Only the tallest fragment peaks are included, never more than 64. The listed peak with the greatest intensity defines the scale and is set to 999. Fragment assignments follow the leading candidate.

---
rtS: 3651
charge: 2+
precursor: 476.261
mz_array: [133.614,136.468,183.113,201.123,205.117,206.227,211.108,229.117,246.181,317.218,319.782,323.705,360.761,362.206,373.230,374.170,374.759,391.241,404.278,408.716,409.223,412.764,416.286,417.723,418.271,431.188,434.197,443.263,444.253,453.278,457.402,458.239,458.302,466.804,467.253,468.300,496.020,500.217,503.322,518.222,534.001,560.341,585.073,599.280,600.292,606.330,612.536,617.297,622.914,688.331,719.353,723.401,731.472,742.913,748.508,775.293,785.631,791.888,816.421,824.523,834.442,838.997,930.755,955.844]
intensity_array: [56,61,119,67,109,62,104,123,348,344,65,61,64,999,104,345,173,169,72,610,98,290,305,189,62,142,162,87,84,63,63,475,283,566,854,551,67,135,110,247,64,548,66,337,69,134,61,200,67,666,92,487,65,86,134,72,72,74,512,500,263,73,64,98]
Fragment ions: a(2) at 201.123 | b(2)-18 at 211.108 | b(2) at 229.117 | y(2) at 246.181 | y(3) at 317.218 | y(7)^2 at 362.206 | b(3)-18 at 374.170 | b(8)-18^2 at 408.716 | y(4) at 416.286 | b(8)^2 at 417.723 | b(4)-18 at 431.188 | p-18^2 at 467.253 | y(5) at 503.322 | b(5)-18 at 518.222 | y(6) at 560.341 | b(6)-18 at 617.297 | b(7)-18 at 688.331 | y(7) at 723.401 | b(8)-18 at 816.421 | b(8) at 834.442
Shortlist:
- EVYGSVAKV - 99%
Modified residues: none
Molecular formula: C43H70N10O14
Calculated mass: 950.5073 Da
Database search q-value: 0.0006
From protein: DNA polymerase epsilon catalytic subunit A (POLE, Q07864)
Residues: 1001-1009
Taxon: Homo sapiens

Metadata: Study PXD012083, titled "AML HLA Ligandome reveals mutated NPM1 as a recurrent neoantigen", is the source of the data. Species of origin: Homo sapiens. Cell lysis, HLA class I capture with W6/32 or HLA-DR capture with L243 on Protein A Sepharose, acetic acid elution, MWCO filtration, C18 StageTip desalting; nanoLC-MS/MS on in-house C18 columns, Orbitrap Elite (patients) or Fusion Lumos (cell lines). Sample details: material: peripheral blood mononuclear cells; clinical group: acute myeloid leukemia; extract: HLA-bound peptides (immunoprecipitation). A protease was not used on the sample before the peptides were measured. Fragmentation technique: CID.